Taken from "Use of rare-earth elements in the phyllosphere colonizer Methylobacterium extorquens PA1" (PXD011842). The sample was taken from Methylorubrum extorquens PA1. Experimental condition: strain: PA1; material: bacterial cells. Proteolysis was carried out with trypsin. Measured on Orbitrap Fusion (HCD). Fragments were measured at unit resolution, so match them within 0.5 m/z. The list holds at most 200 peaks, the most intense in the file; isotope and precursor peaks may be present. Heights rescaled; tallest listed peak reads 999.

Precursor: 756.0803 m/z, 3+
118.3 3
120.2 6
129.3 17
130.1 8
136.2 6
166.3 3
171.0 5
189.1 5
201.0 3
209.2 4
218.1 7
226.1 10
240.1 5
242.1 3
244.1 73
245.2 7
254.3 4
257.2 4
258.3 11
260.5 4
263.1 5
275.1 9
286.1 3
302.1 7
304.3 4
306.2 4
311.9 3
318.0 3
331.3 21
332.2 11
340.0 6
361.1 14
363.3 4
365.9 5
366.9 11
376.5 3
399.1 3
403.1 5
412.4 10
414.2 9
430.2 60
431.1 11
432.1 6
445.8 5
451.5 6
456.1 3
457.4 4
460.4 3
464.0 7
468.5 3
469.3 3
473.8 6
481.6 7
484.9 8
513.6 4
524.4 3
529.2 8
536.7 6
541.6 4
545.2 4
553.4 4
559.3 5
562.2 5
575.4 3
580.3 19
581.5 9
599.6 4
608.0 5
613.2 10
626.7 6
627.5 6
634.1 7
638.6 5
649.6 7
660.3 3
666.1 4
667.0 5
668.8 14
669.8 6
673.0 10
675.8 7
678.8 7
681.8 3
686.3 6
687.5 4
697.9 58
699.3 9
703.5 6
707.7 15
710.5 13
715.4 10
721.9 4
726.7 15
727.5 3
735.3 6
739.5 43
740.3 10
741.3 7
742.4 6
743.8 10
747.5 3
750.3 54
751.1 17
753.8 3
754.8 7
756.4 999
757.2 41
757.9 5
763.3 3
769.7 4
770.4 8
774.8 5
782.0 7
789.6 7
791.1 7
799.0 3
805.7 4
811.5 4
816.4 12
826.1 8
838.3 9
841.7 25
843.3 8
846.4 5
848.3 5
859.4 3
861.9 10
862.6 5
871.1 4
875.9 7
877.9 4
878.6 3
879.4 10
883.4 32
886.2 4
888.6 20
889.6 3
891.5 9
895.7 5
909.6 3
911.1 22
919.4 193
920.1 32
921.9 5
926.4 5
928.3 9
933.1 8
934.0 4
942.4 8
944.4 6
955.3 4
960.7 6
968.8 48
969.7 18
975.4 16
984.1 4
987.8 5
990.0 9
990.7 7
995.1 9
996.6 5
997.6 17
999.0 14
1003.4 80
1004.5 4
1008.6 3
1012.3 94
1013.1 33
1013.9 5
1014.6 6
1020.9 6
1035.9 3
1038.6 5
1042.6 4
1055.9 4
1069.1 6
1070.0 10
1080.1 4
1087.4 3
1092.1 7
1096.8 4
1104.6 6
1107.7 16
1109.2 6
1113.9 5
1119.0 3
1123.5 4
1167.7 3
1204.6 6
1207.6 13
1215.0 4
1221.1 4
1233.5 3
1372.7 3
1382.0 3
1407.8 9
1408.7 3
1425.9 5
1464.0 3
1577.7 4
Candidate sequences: {"RAGEVIVVAPDRVDLMDVSPK": "firm"}
PTMs: none | Elemental formula: C98H168N28O31S | Theoretical neutral mass: 2265.2151 Da | Share of listed intensity explained: 24% | Bond coverage: 7 of 20 | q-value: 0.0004 | From protein: DNA-directed RNA polymerase subunit beta (rpoB, A9W8N8) | Measured neutral mass: 2265.219 Da | Stretches of unproven order: R1-E4, V5-D11, V13-D14, L15-D17, P20-K21
Fragment ions:
244.1,y2
331.3,y3
414.2,b4
430.2,y4
431.1,y4 13C
580.3,y10 2+
739.5,b14 2+
750.3,precursor-H2O 3+
919.4,b17 2+
968.8,b18 2+
1003.4,y9
1004.5,y9 13C
1012.3,b19 2+
1107.7,b11